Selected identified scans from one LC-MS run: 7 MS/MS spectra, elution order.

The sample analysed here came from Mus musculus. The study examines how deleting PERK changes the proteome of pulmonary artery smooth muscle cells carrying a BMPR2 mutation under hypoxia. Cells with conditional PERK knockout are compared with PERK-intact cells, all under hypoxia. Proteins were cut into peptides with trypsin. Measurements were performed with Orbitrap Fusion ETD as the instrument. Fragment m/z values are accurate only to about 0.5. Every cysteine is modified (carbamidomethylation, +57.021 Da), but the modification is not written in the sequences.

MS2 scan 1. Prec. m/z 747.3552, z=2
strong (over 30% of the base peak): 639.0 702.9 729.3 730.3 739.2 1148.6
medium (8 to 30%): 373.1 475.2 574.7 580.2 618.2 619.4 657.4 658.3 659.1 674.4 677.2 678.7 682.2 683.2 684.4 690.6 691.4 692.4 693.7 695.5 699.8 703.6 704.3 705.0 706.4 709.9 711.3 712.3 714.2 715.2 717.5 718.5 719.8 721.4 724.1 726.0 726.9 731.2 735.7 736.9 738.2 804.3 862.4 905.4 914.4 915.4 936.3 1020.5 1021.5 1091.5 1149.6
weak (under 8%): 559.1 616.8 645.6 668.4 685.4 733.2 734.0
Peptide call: NQREETGVSMSQK
Estimated probability: 0.90
Chemical formula: C58H100N20O24S | Theoretical neutral mass: 1492.6940 Da | Matched intensity: 11% | Precursor neutral mass: 1492.696 Da
Peak annotations: 580.2 = y5, 690.6 = y12^2+, 657.4 = b5, 914.4 = b8, 739.2 = parent-NH3^2+, 915.4 = b8 M+1

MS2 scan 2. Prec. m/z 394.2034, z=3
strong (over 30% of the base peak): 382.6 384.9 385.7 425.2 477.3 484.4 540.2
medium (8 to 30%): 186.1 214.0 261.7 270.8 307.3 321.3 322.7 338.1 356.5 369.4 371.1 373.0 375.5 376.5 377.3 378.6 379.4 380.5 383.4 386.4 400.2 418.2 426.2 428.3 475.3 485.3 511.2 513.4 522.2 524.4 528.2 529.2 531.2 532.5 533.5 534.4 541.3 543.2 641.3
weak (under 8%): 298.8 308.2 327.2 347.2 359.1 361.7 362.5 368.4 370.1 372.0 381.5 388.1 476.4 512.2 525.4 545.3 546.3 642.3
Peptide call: NVKADIDSYR
Estimated probability: 0.99
Chemical formula: C50H81N15O18 | Theoretical neutral mass: 1179.5884 Da | Matched intensity: 35% | Precursor neutral mass: 1179.588 Da
Peak annotations: 338.1 = y2, 425.2 = y3, 540.2 = y4, 327.2 = y5^2+, 384.9 = y6^2+, 484.4 = y8^2+, 214.0 = b2, 528.2 = b5, 641.3 = b6, 321.3 = b6^2+, 378.6 = b7^2+, 186.1 = a2, 426.2 = y3 M+1, 529.2 = b5 M+1, 642.3 = b6 M+1

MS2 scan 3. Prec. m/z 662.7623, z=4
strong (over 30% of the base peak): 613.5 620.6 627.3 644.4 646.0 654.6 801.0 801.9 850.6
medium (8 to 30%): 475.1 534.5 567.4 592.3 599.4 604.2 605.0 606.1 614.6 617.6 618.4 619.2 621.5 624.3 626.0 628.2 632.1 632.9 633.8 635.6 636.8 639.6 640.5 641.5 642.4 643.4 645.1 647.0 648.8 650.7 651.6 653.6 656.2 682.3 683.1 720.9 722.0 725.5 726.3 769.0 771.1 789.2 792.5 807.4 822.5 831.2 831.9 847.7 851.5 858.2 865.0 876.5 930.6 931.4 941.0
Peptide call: GQCEEGQCVCNEGFAGADCSEKR
Estimated probability: 0.90
Chemical formula: C101H158N34O42S4 | Theoretical neutral mass: 2647.0156 Da | Matched intensity: 22% | Precursor neutral mass: 2647.020 Da
Peak annotations: 599.4 = y11^2+, 720.9 = y13^2+, 801.0 = y14^2+, 850.6 = y15^2+, 930.6 = y16^2+, 620.6 = y16^3+, 604.2 = b5, 789.2 = b7

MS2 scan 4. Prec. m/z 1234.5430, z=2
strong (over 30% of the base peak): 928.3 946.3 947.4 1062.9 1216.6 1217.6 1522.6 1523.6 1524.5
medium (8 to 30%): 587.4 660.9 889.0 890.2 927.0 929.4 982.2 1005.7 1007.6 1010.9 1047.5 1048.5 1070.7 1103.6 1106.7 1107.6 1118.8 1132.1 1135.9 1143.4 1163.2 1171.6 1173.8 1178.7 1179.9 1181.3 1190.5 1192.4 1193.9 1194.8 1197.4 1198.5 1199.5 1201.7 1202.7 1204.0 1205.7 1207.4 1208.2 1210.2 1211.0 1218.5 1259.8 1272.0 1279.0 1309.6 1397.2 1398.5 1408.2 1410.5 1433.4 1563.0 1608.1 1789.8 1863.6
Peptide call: ESKPYPEDPSCTMTEFHSTPK
Estimated probability: 0.90
Chemical formula: C106H158N26O38S2 | Theoretical neutral mass: 2467.0672 Da | Matched intensity: 29% | Precursor neutral mass: 2467.071 Da
Peak annotations: 1178.7 = y10, 1522.6 = y13, 1863.6 = y16, 587.4 = b5-H2O, 928.3 = b8-H2O, 946.3 = y8 or b8, 1062.9 = y18^2+ or b18^2+, 1523.6 = y13 M+1

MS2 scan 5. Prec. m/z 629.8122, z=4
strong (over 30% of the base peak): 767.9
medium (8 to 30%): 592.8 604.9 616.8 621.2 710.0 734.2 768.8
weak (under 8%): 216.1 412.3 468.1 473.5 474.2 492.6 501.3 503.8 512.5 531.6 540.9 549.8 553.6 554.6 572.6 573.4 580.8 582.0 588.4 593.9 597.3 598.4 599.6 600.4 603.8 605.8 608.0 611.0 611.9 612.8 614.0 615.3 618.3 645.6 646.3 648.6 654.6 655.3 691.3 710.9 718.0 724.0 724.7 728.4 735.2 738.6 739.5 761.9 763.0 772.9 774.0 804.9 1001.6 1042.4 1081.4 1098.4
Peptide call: SQTEEHEEAGPLPTKVNLAHSEI
Estimated probability: 0.90
Chemical formula: C107H170N30O40 | Theoretical neutral mass: 2515.2191 Da | Matched intensity: 44% | Precursor neutral mass: 2515.220 Da
Peak annotations: 604.9 = y11^2+, 710.0 = y13^2+, 738.6 = y14^2+, 774.0 = y15^2+, 734.2 = y20^3+, 767.9 = y21^3+, 216.1 = b2, 1098.4 = b10, 616.8 = b17^3+

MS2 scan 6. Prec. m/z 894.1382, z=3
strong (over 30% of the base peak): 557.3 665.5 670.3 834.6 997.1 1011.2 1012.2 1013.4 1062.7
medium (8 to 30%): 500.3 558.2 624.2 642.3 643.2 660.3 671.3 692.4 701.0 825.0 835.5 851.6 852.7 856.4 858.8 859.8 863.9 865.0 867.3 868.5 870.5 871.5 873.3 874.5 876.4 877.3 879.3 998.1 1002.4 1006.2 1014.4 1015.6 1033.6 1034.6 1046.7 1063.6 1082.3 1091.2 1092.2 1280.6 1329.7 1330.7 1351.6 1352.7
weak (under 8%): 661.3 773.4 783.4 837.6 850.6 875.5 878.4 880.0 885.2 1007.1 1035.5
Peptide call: TLSSEAAPQQPGLAPQAYSLIGPEVR
Estimated probability: 0.99
Chemical formula: C118H190N32O39 | Theoretical neutral mass: 2679.3868 Da | Matched intensity: 62% | Precursor neutral mass: 2679.393 Da
Peak annotations: 500.3 = y4, 557.3 = y5, 670.3 = y6, 783.4 = y7, 870.5 = y8, 1033.6 = y9, 1329.7 = y12, 665.5 = y12^2+, 701.0 = y13^2+, 834.6 = y16^2+, 1011.2 = y19^2+, 1046.7 = y20^2+, 660.3 = b7, 1013.4 = b10, 1280.6 = b13, 1351.6 = b14, 1006.2 = b20^2+, 1062.7 = b21^2+, 1091.2 = b22^2+, 642.3 = b7-H2O, 997.1 = b20-H2O^2+, 1082.3 = y21^2+ or b22-H2O^2+, 558.2 = y5 M+1, 643.2 = b7-H2O M+1, 661.3 = b7 M+1, 671.3 = y6 M+1, 1014.4 = b10 M+1, 1330.7 = y12 M+1, 1352.7 = b14 M+1

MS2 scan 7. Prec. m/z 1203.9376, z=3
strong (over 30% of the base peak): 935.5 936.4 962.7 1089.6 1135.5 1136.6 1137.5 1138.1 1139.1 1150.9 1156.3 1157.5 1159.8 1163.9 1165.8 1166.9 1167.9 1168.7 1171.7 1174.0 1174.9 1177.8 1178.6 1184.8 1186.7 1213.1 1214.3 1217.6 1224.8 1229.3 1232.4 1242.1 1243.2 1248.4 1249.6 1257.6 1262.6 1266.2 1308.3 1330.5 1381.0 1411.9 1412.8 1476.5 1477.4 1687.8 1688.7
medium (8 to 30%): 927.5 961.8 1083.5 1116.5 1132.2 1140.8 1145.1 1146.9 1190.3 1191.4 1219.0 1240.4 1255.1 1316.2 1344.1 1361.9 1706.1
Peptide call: TVSGNTVEYELHDLEPATEYILSIFAEKGQQK
Estimated probability: 0.90
Chemical formula: C161H249N39O55 | Theoretical neutral mass: 3608.7886 Da | Matched intensity: 27% | Precursor neutral mass: 3608.791 Da
Peak annotations: 935.5 = y8, 1135.5 = y10, 1248.4 = y11, 1361.9 = y12, 961.8 = y17^2+, 1140.8 = y20^2+, 1476.5 = y25^2+, 1137.5 = y30^3+, 1687.8 = b15, 1083.5 = y19^2+ or y28-H2O^3+, 1116.5 = b20-NH3^2+ or b20-H2O^2+, 1330.5 = b12 or y23^2+, 1411.9 = y24^2+ or b25^2+, 936.4 = y8 M+1, 1136.6 = y10 M+1, 1688.7 = b15 M+1